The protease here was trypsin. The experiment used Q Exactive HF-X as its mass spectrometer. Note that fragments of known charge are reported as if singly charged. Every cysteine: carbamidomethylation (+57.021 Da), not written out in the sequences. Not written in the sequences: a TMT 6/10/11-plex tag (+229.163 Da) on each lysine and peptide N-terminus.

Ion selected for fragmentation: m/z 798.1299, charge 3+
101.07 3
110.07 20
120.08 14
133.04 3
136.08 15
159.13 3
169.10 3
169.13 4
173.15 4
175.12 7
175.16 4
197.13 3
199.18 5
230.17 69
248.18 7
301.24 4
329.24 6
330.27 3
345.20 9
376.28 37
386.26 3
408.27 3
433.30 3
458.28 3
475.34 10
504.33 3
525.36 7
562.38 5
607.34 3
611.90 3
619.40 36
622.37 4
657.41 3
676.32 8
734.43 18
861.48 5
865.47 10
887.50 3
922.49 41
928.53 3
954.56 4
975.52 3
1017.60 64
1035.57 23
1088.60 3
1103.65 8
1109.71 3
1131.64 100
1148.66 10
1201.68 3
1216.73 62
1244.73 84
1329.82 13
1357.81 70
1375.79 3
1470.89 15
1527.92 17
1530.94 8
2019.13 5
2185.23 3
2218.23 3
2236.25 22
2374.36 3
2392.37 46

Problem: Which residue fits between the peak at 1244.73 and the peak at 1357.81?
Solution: With a residue mass of 113.08, leucine or isoleucine (L/I) matches the gap of 113.08.

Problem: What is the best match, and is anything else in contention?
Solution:
* DIKSDNILLGMDGSVK (99%)

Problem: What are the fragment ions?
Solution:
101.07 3 none
110.07 20 none
120.08 14 none
133.04 3 none
136.08 15 none
159.13 3 none
169.10 3 none
169.13 4 none
173.15 4 none
175.12 7 none
175.16 4 none
197.13 3 none
199.18 5 none
230.17 69 intact tag
248.18 7 none
301.24 4 none
329.24 6 none
330.27 3 none
345.20 9 b1
376.28 37 y1
386.26 3 none
408.27 3 b3++
433.30 3 none
458.28 3 b2
475.34 10 y2
504.33 3 none
525.36 7 none
562.38 5 y3
607.34 3 none
611.90 3 none
619.40 36 y4
622.37 4 y10-H2O++
657.41 3 none
676.32 8 none
734.43 18 y5
861.48 5 none
865.47 10 y6
887.50 3 b12++
922.49 41 y7
928.53 3 none
954.56 4 none
975.52 3 none
1017.60 64 b5
1035.57 23 y8
1088.60 3 none
1103.65 8 a6
1109.71 3 none
1131.64 100 b6
1148.66 10 y9
1201.68 3 none
1216.73 62 a7
1244.73 84 b7
1329.82 13 a8
1357.81 70 b8
1375.79 3 y11
1470.89 15 b9
1527.92 17 b10
1530.94 8 none
2019.13 5 none
2185.23 3 none
2218.23 3 none
2236.25 22 none
2374.36 3 none
2392.37 46 parent